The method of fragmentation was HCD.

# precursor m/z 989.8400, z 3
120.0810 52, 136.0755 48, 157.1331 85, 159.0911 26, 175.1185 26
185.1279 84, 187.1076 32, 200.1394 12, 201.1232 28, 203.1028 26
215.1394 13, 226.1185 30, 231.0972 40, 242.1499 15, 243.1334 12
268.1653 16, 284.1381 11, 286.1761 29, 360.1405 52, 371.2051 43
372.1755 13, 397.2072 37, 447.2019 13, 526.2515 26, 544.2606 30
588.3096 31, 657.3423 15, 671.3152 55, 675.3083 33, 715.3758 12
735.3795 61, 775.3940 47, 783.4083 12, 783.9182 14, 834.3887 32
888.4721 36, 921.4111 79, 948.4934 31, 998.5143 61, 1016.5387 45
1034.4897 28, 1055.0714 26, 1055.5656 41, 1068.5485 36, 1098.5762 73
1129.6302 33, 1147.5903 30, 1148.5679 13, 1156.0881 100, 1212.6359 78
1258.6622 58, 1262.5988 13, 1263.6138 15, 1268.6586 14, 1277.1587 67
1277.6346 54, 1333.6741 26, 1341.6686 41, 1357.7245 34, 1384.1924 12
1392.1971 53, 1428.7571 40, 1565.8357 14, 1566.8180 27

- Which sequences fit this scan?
  ALTEELDSITSELHAVEIQIQELTER - 99%

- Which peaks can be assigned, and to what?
  175.1185 y1, 775.3940 y6, 888.4721 y7, 1016.5387 y8, 1129.6302 y9, 1258.6622 y10, 1357.7245 y11, 1428.7571 y12, 1565.8357 y13, 783.4083 y13++, 998.5143 y17++, 1055.0714 y18++, 1098.5762 y19++, 1156.0881 y20++, 1212.6359 y21++, 1277.1587 y22++, 1341.6686 y23++, 1392.1971 y24++, 185.1279 b2, 286.1761 b3, 544.2606 b5, 657.3423 b6, 1147.5903 y20-NH3++, 1268.6586 y22-NH3++, 268.1653 b3-H2O, 397.2072 b4-H2O, 526.2515 b5-H2O, 157.1331 a2, 201.1232 int. SI, 203.1028 int. TE-CO, 215.1394 int. LT, 231.0972 int. TE, 242.1499 int. IQ, 243.1334 int. EL, 360.1405 int. TEE, 372.1755 int. EEL, 1055.5656 y18++ iso1

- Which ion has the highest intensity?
  m/z: 1156.0881 | Ion: y20++ | Description: the last 20 residues (DSITSELHAVEIQIQELTER), charge 2+

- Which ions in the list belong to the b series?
  b2, b3, b5 and b6.

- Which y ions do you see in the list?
  y1, y6, y7, y8, y9, y10, y11, y12, y13, y17, y18, y19, y20, y21, y22, y23 and y24.